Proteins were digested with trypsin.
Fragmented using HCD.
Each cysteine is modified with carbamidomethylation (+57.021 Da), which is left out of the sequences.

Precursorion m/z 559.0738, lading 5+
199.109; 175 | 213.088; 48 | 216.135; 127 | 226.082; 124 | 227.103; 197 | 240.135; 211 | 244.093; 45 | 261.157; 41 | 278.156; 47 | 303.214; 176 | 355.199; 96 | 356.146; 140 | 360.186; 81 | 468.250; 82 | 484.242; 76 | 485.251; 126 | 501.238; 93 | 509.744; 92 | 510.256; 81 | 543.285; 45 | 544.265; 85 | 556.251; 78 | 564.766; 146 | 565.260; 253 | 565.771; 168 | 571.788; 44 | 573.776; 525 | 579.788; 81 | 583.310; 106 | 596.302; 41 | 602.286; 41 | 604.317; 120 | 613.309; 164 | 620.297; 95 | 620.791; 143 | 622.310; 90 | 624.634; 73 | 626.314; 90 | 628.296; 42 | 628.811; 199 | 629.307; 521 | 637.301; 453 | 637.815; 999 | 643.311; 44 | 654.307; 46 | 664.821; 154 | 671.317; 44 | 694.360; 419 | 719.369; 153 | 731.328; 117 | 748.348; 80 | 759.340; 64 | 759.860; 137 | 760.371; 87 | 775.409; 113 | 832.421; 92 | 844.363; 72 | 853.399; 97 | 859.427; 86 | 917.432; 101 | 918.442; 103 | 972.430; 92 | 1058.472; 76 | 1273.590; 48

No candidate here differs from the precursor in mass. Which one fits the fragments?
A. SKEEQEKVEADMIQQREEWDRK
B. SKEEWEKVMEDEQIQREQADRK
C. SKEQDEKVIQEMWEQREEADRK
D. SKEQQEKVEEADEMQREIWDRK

Result: A, SKEEQEKVEADMIQQREEWDRK.

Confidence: 99%
Marked peaks: 303.21 y2, 604.32 y4, 637.82 y9++, 694.36 y10++, 917.43 y14++, 216.14 b2, 602.29 b5, 731.33 b6, 859.43 b7, 544.27 b9++, 579.79 b10++, 1273.59 b11, 637.30 b11++, 501.24 y7-NH3++, 628.81 y9-H2O++, 629.31 y9-NH3++, 199.11 b2-NH3, 628.30 b11-H2O++